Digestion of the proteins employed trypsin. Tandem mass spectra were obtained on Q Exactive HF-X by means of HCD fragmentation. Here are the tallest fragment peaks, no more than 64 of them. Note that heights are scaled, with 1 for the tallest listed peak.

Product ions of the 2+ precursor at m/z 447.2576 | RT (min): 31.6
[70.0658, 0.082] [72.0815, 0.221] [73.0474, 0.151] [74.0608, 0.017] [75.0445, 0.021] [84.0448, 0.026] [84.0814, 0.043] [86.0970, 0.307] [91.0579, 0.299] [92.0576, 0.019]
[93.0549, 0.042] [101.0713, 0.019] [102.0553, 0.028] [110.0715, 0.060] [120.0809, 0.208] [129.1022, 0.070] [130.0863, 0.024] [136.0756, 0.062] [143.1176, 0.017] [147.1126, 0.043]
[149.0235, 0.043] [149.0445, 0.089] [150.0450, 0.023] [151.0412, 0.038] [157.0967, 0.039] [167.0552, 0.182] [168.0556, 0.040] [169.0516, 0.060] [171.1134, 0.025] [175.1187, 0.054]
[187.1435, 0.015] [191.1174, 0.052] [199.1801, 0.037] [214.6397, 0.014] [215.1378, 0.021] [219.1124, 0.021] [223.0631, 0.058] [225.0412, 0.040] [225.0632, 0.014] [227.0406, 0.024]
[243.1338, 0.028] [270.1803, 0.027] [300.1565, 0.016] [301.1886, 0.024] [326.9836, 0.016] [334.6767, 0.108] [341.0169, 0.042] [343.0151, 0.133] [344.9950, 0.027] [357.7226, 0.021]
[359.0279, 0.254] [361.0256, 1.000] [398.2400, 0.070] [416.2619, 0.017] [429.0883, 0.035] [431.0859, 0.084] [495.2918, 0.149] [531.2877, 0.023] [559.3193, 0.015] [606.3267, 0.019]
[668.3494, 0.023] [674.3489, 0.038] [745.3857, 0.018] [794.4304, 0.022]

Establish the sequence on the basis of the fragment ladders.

The precursor ion (m/z 447.2576, charge 2+) has a neutral mass of 892.501 Da.

y-ion ladder, read starting at the C-terminus, from H2O plus a proton (19.018):
y1 147.1126: +128.0948 = K
y3 301.1886: +154.0760 = maybe G + P; order not shown
y4 398.2400: +97.0514 = P
y5 495.2918: +97.0518 = P
y? 794.4304: +299.1386 = a stretch of undetermined residues
Delta (MH+ - last y): 99.08 = V

b ladder as read from the N-terminus, with a proton (1.007) as the base:
b? 157.0967: +156.0894 = maybe R, or G + V; order not shown
b? 270.1803: +113.0836 = L/I

Across the two ladders, b 157.0967 to the complement of y 794.4304: 57.01 = G
Across the two ladders, b 270.1803 to the complement of y 495.2918: 129.04 = E

Reading, N- to C-terminus: VGLEPP[154.0760 Da]K (unresolved stretches are given as masses). L stands for leucine or isoleucine, which have the same mass.

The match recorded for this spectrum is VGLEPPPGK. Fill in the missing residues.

- PG: calculated 154.074, observed 154.0760
The whole peptide comes to 892.502 Da, against 892.501 measured.

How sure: very strong, 99%
Peak identities: immonium L/I 86.0970, immonium V 72.0815, y5 495.2918, immonium P 70.0658, y4 398.2400, a2 129.1022, y1 147.1126, immonium K-17 84.0814, b2 157.0967, immonium E 102.0553, b3 270.1803, immonium E-18 84.0448, y3 301.1886, y1-17 130.0863, y8 794.4304, y6-18 606.3267, int GLE 300.1565